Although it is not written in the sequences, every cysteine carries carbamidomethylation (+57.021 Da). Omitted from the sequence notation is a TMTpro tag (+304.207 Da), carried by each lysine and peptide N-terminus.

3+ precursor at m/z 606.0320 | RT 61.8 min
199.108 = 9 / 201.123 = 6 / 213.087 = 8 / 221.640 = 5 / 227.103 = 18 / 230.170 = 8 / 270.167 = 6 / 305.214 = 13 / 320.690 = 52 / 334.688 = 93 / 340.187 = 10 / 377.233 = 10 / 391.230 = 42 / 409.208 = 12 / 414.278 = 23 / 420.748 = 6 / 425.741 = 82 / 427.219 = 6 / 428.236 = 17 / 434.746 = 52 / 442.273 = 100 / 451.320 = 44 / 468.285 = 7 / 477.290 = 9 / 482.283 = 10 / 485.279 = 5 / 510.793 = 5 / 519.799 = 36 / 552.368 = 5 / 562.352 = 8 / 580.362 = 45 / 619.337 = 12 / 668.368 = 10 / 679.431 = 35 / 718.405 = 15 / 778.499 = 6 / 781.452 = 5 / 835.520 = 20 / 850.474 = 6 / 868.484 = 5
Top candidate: HPELSIGVVEK (confidence 99%)
Mods: only the fixed ones; Chemical formula: C70[13C]14H140N16[15N]4O23; Monoisotopic mass: 1815.0751 Da; Precursor error: -0.5 ppm; Intensity explained: 81%; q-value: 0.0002; Taxon: Rattus norvegicus
Assigned peaks: 442.27 (b(1)); 334.69 (b(3)²⁺); 425.74 (b(5)-H2O²⁺); 434.75 (b(5)²⁺); 580.36 (y(2)); 451.32 (y(1)); 391.23 (b(4)²⁺); 519.80 (b(7)²⁺); 679.43 (y(3)); 414.28 (a(1)); 835.52 (y(5)); 227.10 (PE internal); 305.21 (tag ion); 668.37 (b(3)); 340.19 (PEL internal); 482.28 (b(6)-H2O²⁺); 199.11 (PE-CO internal); 562.35 (y(2)-H2O); 270.17 (b(2)²⁺); 201.12 (LS internal); 778.50 (y(4)); 427.22 (PELS internal); 850.47 (b(5)-H2O); 781.45 (b(4)); 510.79 (b(7)-H2O²⁺); 221.64 (b(1)²⁺); 868.48 (b(5))

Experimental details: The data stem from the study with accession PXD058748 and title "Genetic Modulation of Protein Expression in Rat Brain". Species of origin: Rattus norvegicus. The sample: material: whole brain. For digestion, trypsin was used. Acquisition details: instrument Orbitrap Fusion, fragmentation HCD.